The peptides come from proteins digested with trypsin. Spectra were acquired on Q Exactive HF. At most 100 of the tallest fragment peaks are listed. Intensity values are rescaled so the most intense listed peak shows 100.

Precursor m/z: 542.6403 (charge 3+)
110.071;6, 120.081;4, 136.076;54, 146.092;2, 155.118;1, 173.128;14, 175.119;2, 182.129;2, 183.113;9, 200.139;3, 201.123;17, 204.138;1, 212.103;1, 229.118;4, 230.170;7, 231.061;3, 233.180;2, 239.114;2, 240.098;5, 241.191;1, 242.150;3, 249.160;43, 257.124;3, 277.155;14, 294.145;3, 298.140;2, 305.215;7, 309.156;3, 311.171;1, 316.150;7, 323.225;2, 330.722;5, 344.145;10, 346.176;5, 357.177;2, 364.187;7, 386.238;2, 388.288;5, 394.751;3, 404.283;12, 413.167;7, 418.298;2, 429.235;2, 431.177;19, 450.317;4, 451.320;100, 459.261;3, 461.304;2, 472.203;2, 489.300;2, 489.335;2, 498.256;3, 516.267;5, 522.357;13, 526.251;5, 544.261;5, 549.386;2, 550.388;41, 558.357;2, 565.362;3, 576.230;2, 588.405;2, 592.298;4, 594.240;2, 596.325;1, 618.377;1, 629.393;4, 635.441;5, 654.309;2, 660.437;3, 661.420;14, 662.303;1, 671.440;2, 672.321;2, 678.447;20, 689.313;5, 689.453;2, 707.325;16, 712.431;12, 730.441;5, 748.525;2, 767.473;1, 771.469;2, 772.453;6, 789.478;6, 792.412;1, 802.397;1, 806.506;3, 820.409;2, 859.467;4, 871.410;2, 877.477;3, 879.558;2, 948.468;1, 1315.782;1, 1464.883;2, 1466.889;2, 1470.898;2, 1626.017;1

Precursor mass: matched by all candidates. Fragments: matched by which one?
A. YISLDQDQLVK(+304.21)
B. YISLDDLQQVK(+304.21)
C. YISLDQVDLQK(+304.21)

Option B, YISLDDLQQVK(+304.21). The b and y ions that match come to 5 for A, 10 for B and 4 for C.

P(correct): 0.99
Identified fragments:
y(1): 451.320
y(2): 550.388
y(3): 678.447
y(4): 806.506
b(2): 277.155
b(3): 364.187
b(5): 592.298
b(6): 707.325
b(7): 820.409
b(8): 948.468
y(3)-H2O: 660.437
y(3)-NH3: 661.420
y(4)-NH3: 789.478
b(3)-H2O: 346.176
b(4)-H2O: 459.261
b(6)-H2O: 689.313
b(7)-H2O: 802.397
a(2): 249.160
a(7): 792.412
int(IS-CO): 173.128
int(IS-H2O): 183.113
int(IS): 201.123
int(LD): 229.118
int(DD): 231.061
int(LQ): 242.150
int(QQ): 257.124
int(SLD-H2O): 298.140
int(SLD): 316.150
int(LDD): 344.145
int(DLQ): 357.177
int(ISLD): 429.235
int(SLDD): 431.177
int(DDLQ): 472.203
imm Y: 136.076
intact tag: 305.215